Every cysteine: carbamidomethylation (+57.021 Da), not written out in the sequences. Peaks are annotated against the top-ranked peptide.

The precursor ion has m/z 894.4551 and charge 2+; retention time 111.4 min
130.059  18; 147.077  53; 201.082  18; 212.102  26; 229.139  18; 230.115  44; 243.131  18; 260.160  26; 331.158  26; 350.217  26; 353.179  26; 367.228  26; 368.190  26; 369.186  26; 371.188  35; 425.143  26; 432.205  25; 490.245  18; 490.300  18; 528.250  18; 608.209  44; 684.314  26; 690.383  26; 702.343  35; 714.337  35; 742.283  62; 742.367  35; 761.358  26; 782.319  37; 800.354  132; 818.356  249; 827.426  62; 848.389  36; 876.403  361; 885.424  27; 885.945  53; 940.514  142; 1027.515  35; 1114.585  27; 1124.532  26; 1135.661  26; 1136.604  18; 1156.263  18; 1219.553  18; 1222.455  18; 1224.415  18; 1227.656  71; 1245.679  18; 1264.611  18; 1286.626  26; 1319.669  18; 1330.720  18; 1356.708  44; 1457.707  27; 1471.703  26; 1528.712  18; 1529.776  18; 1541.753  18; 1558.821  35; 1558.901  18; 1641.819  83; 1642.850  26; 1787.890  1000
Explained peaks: 147.077: y1+ | 260.160: y2+ | 432.205: y4+ | 761.358: y7+ | 848.389: y8+ | 714.337: b6+ | 827.426: b7+ | 940.514: b8+ | 1114.585: b10+ | 1227.656: b11+ | 1356.708: b12+ | 1471.703: b13+ | 1641.819: b15+ | 243.131: y2-NH3+ | 368.190: b3-H2O+ | 885.945: parent-NH3++ | 1787.890: parent+
Peptide: KQEAEQLLSSLEDGLQ
Confidence in the match: almost certain
Mods: none
Chemical formula: C75H126N20O30
Monoisotopic mass: 1786.8949 Da
Matched intensity: 49%
Backbone bonds with an ion: 10 of 15
Order not fixed by the main ion series: K1-Q6

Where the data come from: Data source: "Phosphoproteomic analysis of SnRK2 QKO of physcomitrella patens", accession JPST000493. The sample: organism: Physcomitrella patens. The peptides come from proteins digested with trypsin. These spectra were measured on TripleTOF 5600.